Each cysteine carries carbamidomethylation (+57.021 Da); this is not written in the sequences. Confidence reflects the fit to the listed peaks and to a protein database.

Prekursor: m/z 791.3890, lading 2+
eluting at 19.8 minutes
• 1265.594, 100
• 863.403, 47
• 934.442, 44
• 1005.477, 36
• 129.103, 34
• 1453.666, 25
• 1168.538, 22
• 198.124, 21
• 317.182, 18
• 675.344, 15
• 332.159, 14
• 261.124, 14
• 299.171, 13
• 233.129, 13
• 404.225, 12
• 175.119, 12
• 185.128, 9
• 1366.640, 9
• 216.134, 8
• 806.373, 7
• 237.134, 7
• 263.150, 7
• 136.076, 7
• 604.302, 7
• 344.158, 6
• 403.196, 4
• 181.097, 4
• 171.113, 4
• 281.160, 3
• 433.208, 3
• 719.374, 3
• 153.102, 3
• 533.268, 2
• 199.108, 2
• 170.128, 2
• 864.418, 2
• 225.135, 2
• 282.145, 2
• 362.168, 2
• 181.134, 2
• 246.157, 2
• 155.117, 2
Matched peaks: 175.119 [y1 +R]; 246.157 [y2 +A]; 404.225 [y4 +SA]; 533.268 [y5 +E]; 604.302 [y6 +A]; 675.344 [y7 +A]; 806.373 [y8 +M]; 863.403 [y9 +G]; 934.442 [y10 +A]; 1005.477 [y11 +A]; 1168.538 [y12 +Y]; 1366.640 [y14 +TP]; 1453.666 [y15 +S]; 216.134 [b2 +KS]; 317.182 [b3 +T]; 719.374 [b7]; 1265.594 [b13]; 198.124 [b2-H2O]; 199.108 [b2-NH3]; 299.171 [b3-H2O]; 233.129 [int(PY-CO)]; 261.124 [int(PY)]; 332.159 [int(PYA)]; 344.158 [int(TPY-H2O)]; 362.168 [int(TPY)]; 403.196 [int(PYAA)]; 433.208 [int(TPYA)]; 136.076 [Imm-Y]
Putative IDs:
1) KSTPYAAGMAAESAAR, firm
PTMs: none
Monoisotopic mass: 1580.7617 Da
Error: +1.1 ppm
Matched intensity: 85%
Neutral mass: 1580.763 Da
Stretches of unproven order: none

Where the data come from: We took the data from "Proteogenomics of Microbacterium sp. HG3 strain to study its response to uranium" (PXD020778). Organism of origin: Microbacterium sp. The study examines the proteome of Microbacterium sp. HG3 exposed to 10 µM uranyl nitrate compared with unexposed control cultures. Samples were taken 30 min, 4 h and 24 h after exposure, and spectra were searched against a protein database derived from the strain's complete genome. The sample: strain: HG3. Proteins were subjected to digestion with trypsin. MS/MS acquired on Q Exactive HF.